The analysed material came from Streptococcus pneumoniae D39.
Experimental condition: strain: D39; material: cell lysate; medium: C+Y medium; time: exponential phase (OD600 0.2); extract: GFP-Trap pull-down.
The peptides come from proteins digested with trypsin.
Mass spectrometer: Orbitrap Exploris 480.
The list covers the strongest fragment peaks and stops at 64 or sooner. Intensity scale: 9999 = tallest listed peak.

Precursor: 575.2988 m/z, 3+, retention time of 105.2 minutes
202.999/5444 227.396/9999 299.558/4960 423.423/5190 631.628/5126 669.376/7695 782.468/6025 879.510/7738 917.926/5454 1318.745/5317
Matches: {"IHDASYSAPIFVTFR": "60%", "something else": "40%"}
Observed mass: 1722.875 Da
Peak assignments:
669.376	y(5)
782.468	y(6)
879.510	y(7)